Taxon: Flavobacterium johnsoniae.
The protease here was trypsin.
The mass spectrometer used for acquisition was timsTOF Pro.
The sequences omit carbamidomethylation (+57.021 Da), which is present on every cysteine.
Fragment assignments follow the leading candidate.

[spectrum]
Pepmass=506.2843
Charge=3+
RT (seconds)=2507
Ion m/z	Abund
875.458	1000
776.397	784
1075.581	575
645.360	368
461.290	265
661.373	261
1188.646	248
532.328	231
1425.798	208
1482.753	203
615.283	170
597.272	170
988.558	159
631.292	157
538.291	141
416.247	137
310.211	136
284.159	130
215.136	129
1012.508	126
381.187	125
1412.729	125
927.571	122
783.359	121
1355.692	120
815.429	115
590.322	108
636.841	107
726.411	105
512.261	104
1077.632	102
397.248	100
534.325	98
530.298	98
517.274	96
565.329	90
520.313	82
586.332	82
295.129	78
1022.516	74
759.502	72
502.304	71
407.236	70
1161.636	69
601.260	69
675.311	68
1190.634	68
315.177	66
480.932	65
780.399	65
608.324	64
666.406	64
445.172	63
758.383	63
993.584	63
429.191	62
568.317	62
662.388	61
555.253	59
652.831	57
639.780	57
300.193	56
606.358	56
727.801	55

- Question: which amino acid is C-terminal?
  K, lysine.

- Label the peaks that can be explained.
  300.19 (int SIV) | 461.29 (y3) | 532.33 (y4) | 538.29 (y9++) | 586.33 (y10-NH3++) | 636.84 (y11-NH3++) | 645.36 (y11++) | 661.37 (y5) | 758.38 (y6-H2O) | 776.40 (y6) | 875.46 (y7) | 988.56 (y8) | 1075.58 (y9) | 1188.65 (y10)

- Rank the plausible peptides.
  1. NITLSIVDEAWKK - almost certain, 99%

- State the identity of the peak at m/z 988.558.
  The signal at m/z 988.558 corresponds to y8, namely the last 8 residues (IVDEAWKK), charge 1+.

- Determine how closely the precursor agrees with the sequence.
  Since the calculated m/z is 506.2838, the error works out to +0.9 ppm.

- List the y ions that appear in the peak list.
  y3, y4, y5, y6, y7, y8, y9, y10 and y11.

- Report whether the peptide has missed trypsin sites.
  1, C-terminal to K12.